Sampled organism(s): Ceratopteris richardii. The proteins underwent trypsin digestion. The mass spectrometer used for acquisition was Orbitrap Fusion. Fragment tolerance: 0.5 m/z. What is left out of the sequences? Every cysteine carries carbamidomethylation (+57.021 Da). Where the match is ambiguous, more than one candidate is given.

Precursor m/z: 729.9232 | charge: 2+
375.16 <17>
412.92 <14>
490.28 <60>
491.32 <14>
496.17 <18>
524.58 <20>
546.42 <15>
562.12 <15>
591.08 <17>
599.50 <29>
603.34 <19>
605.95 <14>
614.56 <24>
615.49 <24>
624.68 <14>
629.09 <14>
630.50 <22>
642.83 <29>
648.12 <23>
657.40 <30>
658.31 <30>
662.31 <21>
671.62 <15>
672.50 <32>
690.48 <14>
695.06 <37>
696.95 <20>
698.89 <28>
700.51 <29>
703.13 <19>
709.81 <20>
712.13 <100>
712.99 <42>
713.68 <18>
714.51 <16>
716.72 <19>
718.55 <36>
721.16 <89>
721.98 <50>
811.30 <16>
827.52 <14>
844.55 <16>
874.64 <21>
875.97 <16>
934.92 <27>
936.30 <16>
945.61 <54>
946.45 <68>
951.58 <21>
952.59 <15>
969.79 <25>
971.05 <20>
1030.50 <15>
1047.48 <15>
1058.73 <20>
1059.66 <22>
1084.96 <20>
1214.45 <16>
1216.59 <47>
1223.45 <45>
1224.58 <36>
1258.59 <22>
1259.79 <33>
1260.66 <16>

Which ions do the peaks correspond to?
721.16 -> precursor-H2O^2 | 490.28 -> y4 | 945.61 -> y8 | 969.79 -> b9 | 951.58 -> b9-H2O | 1058.73 -> y9 | 603.34 -> y5 | 375.16 -> y3 | 844.55 -> y7 | 952.59 -> b9-H2O 13C | 491.32 -> y4 13C | 827.52 -> y7-NH3

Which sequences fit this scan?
{"TVSLITQIIDVEK": "99%"}